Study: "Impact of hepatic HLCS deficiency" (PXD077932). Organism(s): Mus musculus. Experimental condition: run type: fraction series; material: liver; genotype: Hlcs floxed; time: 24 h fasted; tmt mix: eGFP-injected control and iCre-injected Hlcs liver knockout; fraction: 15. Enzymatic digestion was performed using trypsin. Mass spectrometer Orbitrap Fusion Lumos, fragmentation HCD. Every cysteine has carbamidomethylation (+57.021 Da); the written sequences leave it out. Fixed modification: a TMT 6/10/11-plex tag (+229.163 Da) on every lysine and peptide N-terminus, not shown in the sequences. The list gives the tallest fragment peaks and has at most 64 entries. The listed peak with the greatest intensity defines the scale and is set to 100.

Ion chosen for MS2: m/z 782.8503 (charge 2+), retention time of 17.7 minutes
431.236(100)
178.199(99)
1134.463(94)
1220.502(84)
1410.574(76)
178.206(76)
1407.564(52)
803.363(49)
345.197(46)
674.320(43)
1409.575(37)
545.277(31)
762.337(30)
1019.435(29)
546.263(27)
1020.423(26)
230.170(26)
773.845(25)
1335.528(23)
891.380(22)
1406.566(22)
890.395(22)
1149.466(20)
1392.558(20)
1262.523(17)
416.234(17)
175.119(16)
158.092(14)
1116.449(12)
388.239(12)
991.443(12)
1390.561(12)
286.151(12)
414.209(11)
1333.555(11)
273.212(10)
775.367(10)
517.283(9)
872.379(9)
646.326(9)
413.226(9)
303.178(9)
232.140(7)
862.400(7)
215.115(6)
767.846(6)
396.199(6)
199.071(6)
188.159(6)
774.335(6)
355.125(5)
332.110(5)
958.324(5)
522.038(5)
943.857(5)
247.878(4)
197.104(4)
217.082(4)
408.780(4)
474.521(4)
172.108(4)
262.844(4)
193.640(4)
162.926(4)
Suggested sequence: DAEEESEDQAGR
Confidence in the match: 0.99
Close rivals: none
Mods: only the fixed ones
Formula: C58[13C]4H98N17[15N]O29
Precursor error: +0.6 ppm
Matched intensity: 64%
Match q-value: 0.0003
Residues the ladder does not order: none
Ion assignments:
175.119	y1 +R
232.140	y2 +G
303.178	y3 +A
431.236	y4 +Q
546.263	y5 +D
762.337	y7 +SE
891.380	y8 +E
1020.423	y9 +E
1149.466	y10 +E
1220.502	y11 +A
345.197	b1 +D
416.234	b2 +A
545.277	b3 +E
674.320	b4 +E
803.363	b5 +E
890.395	b6 +S
1019.435	b7 +E
1134.463	b8 +D
1262.523	b9 +Q
1333.555	b10 +A
158.092	y1-NH3
215.115	y2-NH3
286.151	y3-NH3
413.226	y4-H2O
414.209	y4-NH3
872.379	b6-H2O
1116.449	b8-H2O
388.239	a2
517.283	a3
646.326	a4
775.367	a5
862.400	a6
991.443	a7
773.845	parent-H2O²⁺
774.335	parent-NH3²⁺
199.071	ES-H2O internal
217.082	ES internal
332.110	SED internal
230.170	tag ion